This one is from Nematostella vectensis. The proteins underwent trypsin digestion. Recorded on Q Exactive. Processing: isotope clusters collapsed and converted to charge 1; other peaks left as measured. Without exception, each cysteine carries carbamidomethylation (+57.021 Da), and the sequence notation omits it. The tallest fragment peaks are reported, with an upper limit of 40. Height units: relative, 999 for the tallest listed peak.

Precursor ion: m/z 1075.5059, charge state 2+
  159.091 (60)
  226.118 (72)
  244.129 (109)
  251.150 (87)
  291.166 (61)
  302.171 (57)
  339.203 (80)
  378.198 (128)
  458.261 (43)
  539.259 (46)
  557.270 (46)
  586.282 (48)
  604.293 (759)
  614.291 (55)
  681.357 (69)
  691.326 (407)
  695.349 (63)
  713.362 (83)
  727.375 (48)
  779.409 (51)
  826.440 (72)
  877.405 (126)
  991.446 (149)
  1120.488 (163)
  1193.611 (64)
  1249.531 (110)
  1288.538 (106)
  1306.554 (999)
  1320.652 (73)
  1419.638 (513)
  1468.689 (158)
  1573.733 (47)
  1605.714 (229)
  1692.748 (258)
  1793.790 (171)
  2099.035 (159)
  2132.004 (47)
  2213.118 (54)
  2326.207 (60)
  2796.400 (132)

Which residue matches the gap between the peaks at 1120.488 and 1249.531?
A difference of 129.043 is observed; it matches glutamate (E), residue mass 129.043.

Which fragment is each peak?
- 291.166: y_3
- 378.198: y_4
- 604.293: y_6
- 691.326: y_7
- 877.405: y_8
- 991.446: y_9
- 1120.488: y_10
- 1249.531: y_11
- 1306.554: y_12
- 1419.638: y_13
- 1605.714: y_14
- 1692.748: y_15
- 1793.790: y_16
- 244.129: b_3
- 458.261: b_5
- 586.282: y_6-H2O
- 1288.538: y_12-H2O
- 226.118: b_3-H2O
- 339.203: b_4-H2O
- 713.362: b_7-H2O
- 826.440: b_8-H2O
- 302.171: SIT internal
- 159.091: immonium W

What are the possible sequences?
GVSITSWLGEENWSPESGSK
Assignment confidence: 99%